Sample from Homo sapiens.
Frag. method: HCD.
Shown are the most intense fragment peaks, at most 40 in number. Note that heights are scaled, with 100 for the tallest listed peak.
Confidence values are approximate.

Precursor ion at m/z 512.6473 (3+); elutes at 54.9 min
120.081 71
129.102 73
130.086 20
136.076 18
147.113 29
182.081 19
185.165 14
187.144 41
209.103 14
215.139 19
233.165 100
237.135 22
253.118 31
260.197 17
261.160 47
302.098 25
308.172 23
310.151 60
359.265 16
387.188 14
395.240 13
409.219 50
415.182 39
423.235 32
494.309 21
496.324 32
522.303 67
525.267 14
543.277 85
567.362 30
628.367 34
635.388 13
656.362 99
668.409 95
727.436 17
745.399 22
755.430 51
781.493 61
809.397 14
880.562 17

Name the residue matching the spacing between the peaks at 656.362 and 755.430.
A difference of 99.068 is observed; it matches valine (V), residue mass 99.068.

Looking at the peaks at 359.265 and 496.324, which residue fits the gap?
The separation is 137.059, consistent with histidine (H) at residue mass 137.059.

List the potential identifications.
* KLGEDIVITAHVLK	99%

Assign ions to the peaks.
y1-H2O+ (129.10), y1-NH3+ (130.09), y1+ (147.11), y2+ (260.20), internal-GED (302.10), internal-AHV (308.17), internal-TAH (310.15), y3+ (359.27), internal-TAHV (409.22), internal-LGED (415.18), internal-ITAH (423.24), y4+ (496.32), b5-H2O+ (525.27), b5+ (543.28), y5+ (567.36), a6+ (628.37), b6+ (656.36), y6+ (668.41), a7+ (727.44), b7+ (755.43), y7+ (781.49), y8+ (880.56)

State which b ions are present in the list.
b5, b6 and b7.

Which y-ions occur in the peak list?
y1, y2, y3, y4, y5, y6, y7 and y8.